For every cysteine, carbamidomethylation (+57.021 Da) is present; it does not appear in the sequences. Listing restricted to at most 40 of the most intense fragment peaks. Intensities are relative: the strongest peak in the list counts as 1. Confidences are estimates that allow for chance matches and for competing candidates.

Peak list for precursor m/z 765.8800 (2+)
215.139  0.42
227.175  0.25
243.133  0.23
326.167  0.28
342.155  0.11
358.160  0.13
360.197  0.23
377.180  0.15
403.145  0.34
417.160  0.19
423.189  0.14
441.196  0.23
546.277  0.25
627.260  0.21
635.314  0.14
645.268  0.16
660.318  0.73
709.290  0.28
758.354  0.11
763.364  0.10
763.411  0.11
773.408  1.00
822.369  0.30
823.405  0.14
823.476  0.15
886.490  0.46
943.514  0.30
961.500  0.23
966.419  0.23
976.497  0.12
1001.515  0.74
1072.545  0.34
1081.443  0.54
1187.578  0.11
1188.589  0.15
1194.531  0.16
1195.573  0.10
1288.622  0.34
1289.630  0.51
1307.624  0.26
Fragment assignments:
ion	m/z
y3 +ANR	360.197
y4 +W	546.277
y5 +N	660.318
y6 +L	773.408
y7 +I	886.490
y8 +D	1001.515
y9 +A	1072.545
y10 +D	1187.578
y11 +T	1288.622
b2 +EI	243.133
b6	645.268
b7 +I	758.354
b3-H2O	326.167
b4-H2O	441.196
b6-H2O	627.260
a2	215.139
IL internal	227.175
TDAD internal	403.145
y10 13C	1188.589
y11 13C	1289.630
Candidate: EITDADILNWANR
Estimated probability: 99%
Modifications: none
Elemental formula: C66H103N19O23
Theoretical neutral mass: 1529.7474 Da
Matched intensity: 65%
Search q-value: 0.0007
Order not shown by the fragments: E1-I2, A11-R13

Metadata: Sample from Arabidopsis thaliana. The sample: extract: IgG bead affinity purification, in-gel tryptic digest. The peptides come from proteins digested with trypsin. The peptides were measured on maXis.